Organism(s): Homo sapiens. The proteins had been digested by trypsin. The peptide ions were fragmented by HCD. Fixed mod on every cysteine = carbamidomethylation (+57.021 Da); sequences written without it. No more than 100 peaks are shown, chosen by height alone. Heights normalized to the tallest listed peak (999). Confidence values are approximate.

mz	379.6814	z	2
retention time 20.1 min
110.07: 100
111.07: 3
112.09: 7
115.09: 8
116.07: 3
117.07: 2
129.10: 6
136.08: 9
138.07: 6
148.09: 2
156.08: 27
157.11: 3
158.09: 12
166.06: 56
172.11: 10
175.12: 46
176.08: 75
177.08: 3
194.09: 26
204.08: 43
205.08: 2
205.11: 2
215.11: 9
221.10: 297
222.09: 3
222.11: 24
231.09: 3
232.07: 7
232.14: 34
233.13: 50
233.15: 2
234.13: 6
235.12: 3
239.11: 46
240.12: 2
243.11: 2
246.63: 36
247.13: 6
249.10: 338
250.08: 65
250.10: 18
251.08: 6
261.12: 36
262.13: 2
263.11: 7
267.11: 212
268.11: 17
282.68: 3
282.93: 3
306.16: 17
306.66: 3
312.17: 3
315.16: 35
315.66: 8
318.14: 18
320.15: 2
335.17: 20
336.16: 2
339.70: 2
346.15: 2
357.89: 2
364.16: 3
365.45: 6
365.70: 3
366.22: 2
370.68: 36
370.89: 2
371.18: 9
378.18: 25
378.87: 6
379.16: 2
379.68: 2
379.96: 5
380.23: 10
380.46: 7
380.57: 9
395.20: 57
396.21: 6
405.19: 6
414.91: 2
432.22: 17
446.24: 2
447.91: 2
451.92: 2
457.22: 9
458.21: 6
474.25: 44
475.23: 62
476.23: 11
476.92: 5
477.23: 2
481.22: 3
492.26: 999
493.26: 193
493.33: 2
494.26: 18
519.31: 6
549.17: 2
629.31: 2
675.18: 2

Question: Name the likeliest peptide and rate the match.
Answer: EHPYGR
P(correct): 99%
Next best: none in contention

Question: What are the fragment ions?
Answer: imm(H) (110.07); imm(H) isotope (111.07); imm(R-NH3) (112.09); imm(Y) (136.08); y1-H2O (157.11); y1-NH3 (158.09); y1 (175.12); y2-NH3 (215.11); y2 (232.14); int. PY-CO (233.13); int. PY-CO isotope (234.13); int. HP (235.12); a2 (239.11); a2 isotope (240.12); y4++ (246.63); y4++ isotope (247.13); b2-H2O (249.10); b2-H2O isotope (250.10); int. PY (261.12); int. PY isotope (262.13); b2 (267.11); b2 isotope (268.11); y5++ (315.16); y5++ isotope (315.66); int. PYG (318.14); b3-H2O (346.15); b3 (364.16); parent-H2O++ (370.68); parent-H2O++ isotope (371.18); y3 (395.20); y3 isotope (396.21); y4-H2O (474.25); y4-NH3 (475.23); y4-NH3 isotope (476.23); y4 (492.26); y4 isotope (493.26); y4 2nd isotope (494.26); y5 (629.31)

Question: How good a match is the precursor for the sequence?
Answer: The calculated value is m/z 379.6826, and the resulting error is -3.3 ppm.